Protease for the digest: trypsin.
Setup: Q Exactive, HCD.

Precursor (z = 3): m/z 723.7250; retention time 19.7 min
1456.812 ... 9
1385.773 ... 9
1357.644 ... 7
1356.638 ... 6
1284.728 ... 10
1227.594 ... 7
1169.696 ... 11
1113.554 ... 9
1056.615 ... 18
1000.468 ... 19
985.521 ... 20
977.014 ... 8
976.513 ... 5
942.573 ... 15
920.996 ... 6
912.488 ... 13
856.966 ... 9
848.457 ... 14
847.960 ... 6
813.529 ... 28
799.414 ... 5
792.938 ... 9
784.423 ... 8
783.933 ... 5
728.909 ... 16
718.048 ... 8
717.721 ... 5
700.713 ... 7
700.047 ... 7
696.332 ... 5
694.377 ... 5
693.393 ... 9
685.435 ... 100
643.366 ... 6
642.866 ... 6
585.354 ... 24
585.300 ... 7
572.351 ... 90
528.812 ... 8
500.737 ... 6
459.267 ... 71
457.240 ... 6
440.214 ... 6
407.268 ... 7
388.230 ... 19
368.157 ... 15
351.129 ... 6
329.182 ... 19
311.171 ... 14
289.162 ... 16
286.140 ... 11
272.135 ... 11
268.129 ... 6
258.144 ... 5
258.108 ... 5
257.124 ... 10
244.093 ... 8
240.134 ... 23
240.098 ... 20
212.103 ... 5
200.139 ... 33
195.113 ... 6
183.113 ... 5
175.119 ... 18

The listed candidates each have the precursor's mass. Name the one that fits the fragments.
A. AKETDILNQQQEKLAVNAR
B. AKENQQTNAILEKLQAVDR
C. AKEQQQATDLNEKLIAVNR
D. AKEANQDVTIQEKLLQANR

The answer is C. b and y ion matches: 7 for A, 7 for B, 33 for C and 6 for D.

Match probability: 99%
Peak labels: 175.119 y1 | 183.113 b2-17 | 200.139 b2 | 240.098 internal EQ-18 | 240.134 internal KE-18 | 244.093 internal NE | 257.124 internal QQ | 258.108 internal EQ | 258.144 internal KE | 272.135 y2-17 | 289.162 y2 | 311.171 b3-18 | 329.182 b3 | 388.230 y3 | 407.268 y7(2+) | 440.214 b4-17 | 457.240 b4 | 459.267 y4 | 500.737 b9(2+) | 528.812 y9(2+) | 572.351 y5 | 585.300 b5 | 585.354 y10(2+) | 642.866 y11(2+) | 643.366 y11(2+) M+1 | 685.435 y6 | 693.393 y12(2+) | 696.332 b6-17 | 700.047 y18(3+) | 717.721 prec-18(3+) | 718.048 prec-17(3+) | 728.909 y13(2+) | 783.933 y14-18(2+) | 784.423 y14-17(2+) | 792.938 y14(2+) | 799.414 b14(2+) | 813.529 y7 | 847.960 y15-18(2+) | 848.457 y15-17(2+) | 856.966 y15(2+) | 912.488 y16-17(2+) | 920.996 y16(2+) | 942.573 y8 | 976.513 y17-18(2+) | 977.014 y17-17(2+) | 985.521 y17(2+) | 1000.468 b9 | 1056.615 y9 | 1113.554 b10 | 1169.696 y10 | 1227.594 b11 | 1284.728 y11 | 1356.638 b12 | 1357.644 b12 M+1 | 1385.773 y12 | 1456.812 y13